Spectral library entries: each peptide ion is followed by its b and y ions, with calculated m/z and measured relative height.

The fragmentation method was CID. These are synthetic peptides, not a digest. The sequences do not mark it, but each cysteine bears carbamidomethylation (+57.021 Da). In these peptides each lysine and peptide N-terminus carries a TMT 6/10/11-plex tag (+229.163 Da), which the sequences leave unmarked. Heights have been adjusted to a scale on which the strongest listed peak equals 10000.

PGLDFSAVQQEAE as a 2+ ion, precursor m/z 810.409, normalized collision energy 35
348.1401 -- 357 (y3)
476.1987 -- 893 (y4)
497.3285 -- 893 (b3)
604.2573 -- 3036 (y5)
612.3555 -- 893 (b4)
703.3257 -- 1429 (y6)
759.4238 -- 2321 (b5)
774.3629 -- 893 (y7)
846.4559 -- 1250 (b6)
861.3948 -- 1071 (y8)
917.4930 -- 3215 (b7)
1008.4633 -- 357 (y9)
1016.5614 -- 10000 (b8)
1123.4902 -- 536 (y10)
1144.6200 -- 5179 (b9)
1272.6786 -- 1429 (b10)
1401.7212 -- 536 (b11)

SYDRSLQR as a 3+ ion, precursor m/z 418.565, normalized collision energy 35
175.1190 -- 2500 (y1)
252.1505 -- 200 (y4 2+)
303.1775 -- 1300 (y2)
317.2022 -- 500 (b1)
330.2010 -- 10000 (y5 2+)
376.2004 -- 2700 (b4 2+)
387.7145 -- 600 (y6 2+)
469.2462 -- 500 (y7 2+)
476.2585 -- 2900 (b6 2+)
480.2656 -- 1200 (b2)
503.2936 -- 3000 (y4)
540.2878 -- 7100 (b7 2+)
595.2925 -- 5601 (b3)

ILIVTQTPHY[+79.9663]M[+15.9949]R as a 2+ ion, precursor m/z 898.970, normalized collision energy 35
322.1544 -- 200 (y2)
343.2543 -- 4800 (b1)
450.6753 -- 200 (y6 2+)
456.3383 -- 7002 (b2)
514.7046 -- 400 (y7 2+)
565.1840 -- 3799 (y3)
569.4224 -- 10000 (b3)
614.7626 -- 500 (y9 2+)
616.8818 -- 500 (b9 2+)
668.4908 -- 8901 (b4)
671.3047 -- 500 (y10 2+)
702.2429 -- 1200 (y4)
727.8467 -- 700 (y11 2+)
738.3967 -- 1000 (b10 2+)
769.5385 -- 4099 (b5)
799.2957 -- 7900 (y5)
811.9144 -- 1600 (b11 2+)
900.3434 -- 200 (y6)
998.6448 -- 8701 (b7)
1028.4020 -- 300 (y7)
1095.6975 -- 600 (b8)
1129.4496 -- 5298 (y8)
1228.5181 -- 4600 (y9)
1232.7565 -- 1100 (b9)
1341.6021 -- 2200 (y10)
1454.6862 -- 2500 (y11)
1475.7861 -- 800 (b10)
1622.8215 -- 1200 (b11)

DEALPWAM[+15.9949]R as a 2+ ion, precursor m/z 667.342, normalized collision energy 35
338.6654 -- 161 (y5 2+)
345.1971 -- 9194 (b1)
393.1915 -- 645 (y3)
474.2397 -- 10000 (b2)
545.2769 -- 6772 (b3)
579.2708 -- 1129 (y4)
676.3235 -- 7256 (y5)
755.4137 -- 1451 (b5)
789.4076 -- 2419 (y6)
860.4447 -- 5645 (y7)
941.4930 -- 4839 (b6)
989.4873 -- 5483 (y8)
1012.5301 -- 4194 (b7)
1159.5656 -- 4194 (b8)

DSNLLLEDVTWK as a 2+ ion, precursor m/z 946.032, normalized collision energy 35
345.1971 -- 1300 (b1)
376.2757 -- 3201 (y1)
432.2292 -- 100 (b2)
546.2721 -- 2600 (b3)
560.3160 -- 200 (y7 2+)
562.3550 -- 2800 (y2)
616.8580 -- 100 (y8 2+)
659.3562 -- 4099 (b4)
663.4027 -- 3301 (y3)
673.4001 -- 100 (y9 2+)
762.4711 -- 8198 (y4)
772.4402 -- 6499 (b5)
773.9376 -- 1000 (y11 2+)
877.4981 -- 3999 (y5)
885.5243 -- 5698 (b6)
1006.5406 -- 5098 (y6)
1014.5669 -- 3401 (b7)
1119.6248 -- 5898 (y7)
1129.5939 -- 10000 (b8)
1228.6622 -- 2900 (b9)
1232.7089 -- 3899 (y8)
1329.7100 -- 1600 (b10)
1345.7928 -- 1500 (y9)
1459.8358 -- 800 (y10)
1515.7892 -- 1300 (b11)
1546.8678 -- 2000 (y11)

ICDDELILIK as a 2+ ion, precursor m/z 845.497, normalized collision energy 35
343.2543 -- 4800 (b1)
376.2757 -- 10000 (y1)
414.8096 -- 600 (y5 2+)
489.3598 -- 3799 (y2)
503.2849 -- 1300 (b2)
536.8444 -- 300 (y7 2+)
594.3578 -- 100 (y8 2+)
602.4438 -- 8398 (y3)
618.3119 -- 7500 (b3)
674.3732 -- 500 (y9 2+)
715.5280 -- 4099 (y4)
733.3388 -- 8599 (b4)
828.6120 -- 5200 (y5)
862.3814 -- 3501 (b5)
957.6546 -- 6499 (y6)
975.4655 -- 5898 (b6)
1072.6815 -- 8301 (y7)
1088.5496 -- 9302 (b7)
1187.7085 -- 1700 (y8)
1201.6335 -- 8501 (b8)
1314.7177 -- 4700 (b9)
1347.7391 -- 4099 (y9)

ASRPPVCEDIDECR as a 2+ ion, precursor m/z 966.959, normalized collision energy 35
301.2073 -- 600 (b1)
335.1496 -- 3101 (y2)
388.2393 -- 400 (b2)
464.1922 -- 6099 (y3)
499.2762 -- 100 (b7 2+)
544.3405 -- 2000 (b3)
548.7053 -- 100 (y8 2+)
563.7975 -- 100 (b8 2+)
579.2191 -- 200 (y4)
621.3109 -- 1600 (b9 2+)
677.8530 -- 100 (b10 2+)
692.3032 -- 6401 (y5)
695.2923 -- 200 (y11 2+)
735.3665 -- 2300 (b11 2+)
773.3428 -- 200 (y12 2+)
799.8878 -- 400 (b12 2+)
807.3301 -- 1600 (y6)
816.8589 -- 300 (y13 2+)
837.5144 -- 300 (b6)
879.9031 -- 700 (b13 2+)
936.3727 -- 3501 (y7)
997.5450 -- 200 (b7)
1096.4034 -- 300 (y8)
1126.5876 -- 1500 (b8)
1195.4718 -- 100 (y9)
1241.6146 -- 10000 (b9)
1292.5245 -- 200 (y10)
1354.6986 -- 300 (b10)
1389.5773 -- 3501 (y11)
1469.7256 -- 7700 (b11)
1598.7682 -- 1801 (b12)
1758.7988 -- 300 (b13)

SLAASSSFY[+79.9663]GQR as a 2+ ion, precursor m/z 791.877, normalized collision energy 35
303.1775 -- 300 (y2)
317.2022 -- 3701 (b1)
360.1990 -- 1600 (y3)
430.2863 -- 6899 (b2)
501.3234 -- 10000 (b3)
506.2002 -- 100 (y8 2+)
572.3605 -- 7900 (b4)
577.2373 -- 200 (y10 2+)
603.2286 -- 2200 (y4)
633.7794 -- 100 (y11 2+)
659.3926 -- 4600 (b5)
746.4246 -- 2900 (b6)
750.2971 -- 2800 (y5)
833.4566 -- 1801 (b7)
837.3291 -- 3301 (y6)
924.3611 -- 3899 (y7)
980.5250 -- 1500 (b8)
1011.3931 -- 7202 (y8)
1082.4303 -- 6699 (y9)
1153.4674 -- 5698 (y10)
1223.5547 -- 2300 (b9)
1266.5514 -- 2700 (y11)
1280.5762 -- 800 (b10)
1408.6348 -- 2500 (b11)